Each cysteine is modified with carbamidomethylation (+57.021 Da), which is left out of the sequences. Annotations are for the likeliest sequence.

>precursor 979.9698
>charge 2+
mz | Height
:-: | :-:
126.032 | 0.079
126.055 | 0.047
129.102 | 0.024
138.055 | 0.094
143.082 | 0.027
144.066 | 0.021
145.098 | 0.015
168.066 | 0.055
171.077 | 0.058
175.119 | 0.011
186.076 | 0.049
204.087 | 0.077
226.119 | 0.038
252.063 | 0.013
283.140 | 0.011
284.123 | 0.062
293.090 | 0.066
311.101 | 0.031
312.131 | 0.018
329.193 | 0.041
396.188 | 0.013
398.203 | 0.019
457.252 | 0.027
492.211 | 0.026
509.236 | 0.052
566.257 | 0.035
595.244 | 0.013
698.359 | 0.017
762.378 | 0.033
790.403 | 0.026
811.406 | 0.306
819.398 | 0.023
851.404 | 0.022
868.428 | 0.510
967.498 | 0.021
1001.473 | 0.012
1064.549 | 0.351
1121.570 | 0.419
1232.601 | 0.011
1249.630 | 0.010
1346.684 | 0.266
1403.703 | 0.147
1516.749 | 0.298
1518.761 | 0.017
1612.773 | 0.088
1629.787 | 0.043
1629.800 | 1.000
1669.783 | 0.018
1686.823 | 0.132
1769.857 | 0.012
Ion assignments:
175.119 → y1 +R
329.193 → y3 +GP
457.252 → y4 +Q
698.359 → y7 +P(ox)GA
811.406 → y8 +P(ox)
868.428 → y9 +G
967.498 → y10 +V
1064.549 → y11 +P
1121.570 → y12 +G
1249.630 → y13 +Q
1346.684 → y14 +P
1403.703 → y15 +G
1516.749 → y16 +P(ox)
1629.800 → y17 +P(ox)
1686.823 → y18 +G
851.404 → y9-NH3
1232.601 → y13-NH3
1769.857 → y19-H2O
312.131 → b4-H2O
595.244 → b7-H2O
143.082 → internal GP(ox)-CO
171.077 → internal GP(ox)
226.119 → internal PQ
283.140 → internal GPQ
284.123 → internal GP(ox)P(ox)
396.188 → internal P(ox)GPQ
509.236 → internal P(ox)P(ox)GPQ
566.257 → internal P(ox)P(ox)GPQG
ID: GNTGP(ox)P(ox)GPQGPVGP(ox)P(ox)GAQGPR
P(correct): 0.75
Other possibilities: anything else (confidence 0.25)
Neutral mass: 1957.925 Da

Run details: This sample is of Exaiptasia diaphana origin. The sample: material: whole anemones; extract: TiO2 phosphopeptide enrichment after high pH fractionation. Protease: trypsin. Peaks come from MaxQuant's processed lists, in which most multiply charged fragments are given as 1+.